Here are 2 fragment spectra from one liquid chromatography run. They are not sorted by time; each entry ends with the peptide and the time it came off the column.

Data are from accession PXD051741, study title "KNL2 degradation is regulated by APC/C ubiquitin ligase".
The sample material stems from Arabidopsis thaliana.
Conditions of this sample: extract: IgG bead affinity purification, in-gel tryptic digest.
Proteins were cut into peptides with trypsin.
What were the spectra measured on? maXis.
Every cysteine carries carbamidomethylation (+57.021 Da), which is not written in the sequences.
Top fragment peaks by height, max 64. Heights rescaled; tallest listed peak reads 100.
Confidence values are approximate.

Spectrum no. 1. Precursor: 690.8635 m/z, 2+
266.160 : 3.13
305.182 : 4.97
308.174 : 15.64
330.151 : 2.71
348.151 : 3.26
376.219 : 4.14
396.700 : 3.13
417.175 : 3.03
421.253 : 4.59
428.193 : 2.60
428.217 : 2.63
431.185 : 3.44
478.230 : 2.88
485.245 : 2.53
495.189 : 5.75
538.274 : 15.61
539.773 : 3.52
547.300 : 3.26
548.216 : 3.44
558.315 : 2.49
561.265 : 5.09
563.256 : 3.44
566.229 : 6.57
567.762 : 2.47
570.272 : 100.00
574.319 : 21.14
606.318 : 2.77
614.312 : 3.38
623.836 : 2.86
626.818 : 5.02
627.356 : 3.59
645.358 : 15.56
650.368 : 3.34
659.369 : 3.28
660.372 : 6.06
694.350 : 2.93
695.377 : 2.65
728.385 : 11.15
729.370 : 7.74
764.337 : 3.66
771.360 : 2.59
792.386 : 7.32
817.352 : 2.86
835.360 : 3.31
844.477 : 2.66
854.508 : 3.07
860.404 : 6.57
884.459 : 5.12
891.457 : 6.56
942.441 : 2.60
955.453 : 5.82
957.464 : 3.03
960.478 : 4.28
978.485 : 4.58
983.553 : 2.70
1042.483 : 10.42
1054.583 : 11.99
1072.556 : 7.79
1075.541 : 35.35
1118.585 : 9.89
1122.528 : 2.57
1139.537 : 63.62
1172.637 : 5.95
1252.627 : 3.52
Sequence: KIPSYM[Oxidation]APTASAK
Chance of being right: 0.99
Peak identities:
- y3, 305.182
- y4, 376.219
- y8 2+, 396.700
- y9 2+, 478.230
- int PSYM[Oxidation], 495.189
- y11-CH4SO 2+, 538.274
- y11-H2O 2+, 561.265
- int PSYM[Oxidation]A, 566.229
- y11 2+, 570.272
- y6, 574.319
- y12 2+, 626.818
- y7, 645.358
- y8, 792.386
- y9-CH4SO, 891.457
- y9, 955.453
- y10-CH4SO, 978.485
- y10, 1042.483
- y11-CH4SO, 1075.541
- y11-NH3, 1122.528
- y11, 1139.537
- y12, 1252.627
Elution time: 21.2 minutes

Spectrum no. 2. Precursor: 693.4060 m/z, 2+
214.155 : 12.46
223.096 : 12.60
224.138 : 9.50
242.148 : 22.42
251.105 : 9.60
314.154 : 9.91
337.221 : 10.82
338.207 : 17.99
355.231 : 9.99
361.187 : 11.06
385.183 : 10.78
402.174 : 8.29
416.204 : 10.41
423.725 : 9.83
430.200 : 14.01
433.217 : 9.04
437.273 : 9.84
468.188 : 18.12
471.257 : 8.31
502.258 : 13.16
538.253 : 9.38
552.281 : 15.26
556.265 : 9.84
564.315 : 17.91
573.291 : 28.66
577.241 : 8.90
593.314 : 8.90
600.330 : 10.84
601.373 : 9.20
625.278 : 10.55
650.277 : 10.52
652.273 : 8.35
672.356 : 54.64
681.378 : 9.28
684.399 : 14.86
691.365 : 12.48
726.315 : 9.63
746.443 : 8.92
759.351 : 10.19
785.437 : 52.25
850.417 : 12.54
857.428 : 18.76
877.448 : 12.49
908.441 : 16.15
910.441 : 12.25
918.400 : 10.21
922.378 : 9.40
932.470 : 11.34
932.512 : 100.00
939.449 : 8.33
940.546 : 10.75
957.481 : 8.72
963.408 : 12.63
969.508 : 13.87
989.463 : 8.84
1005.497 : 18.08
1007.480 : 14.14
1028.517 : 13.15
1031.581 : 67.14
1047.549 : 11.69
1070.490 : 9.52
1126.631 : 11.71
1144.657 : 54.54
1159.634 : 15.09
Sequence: QLIVFLVHNFR
Chance of being right: 0.99
Peak identities:
- a2, 214.155
- b2-H2O, 224.138
- b2, 242.148
- b3-H2O, 337.221
- b3-NH3, 338.207
- b3, 355.231
- b4-NH3, 437.273
- y4-NH3, 556.265
- y9-NH3 2+, 564.315
- y4, 573.291
- b5, 601.373
- y5, 672.356
- precursor-H2O 2+, 684.399
- y6, 785.437
- y7, 932.512
- y8, 1031.581
- y9, 1144.657
Elution time: 51.1 minutes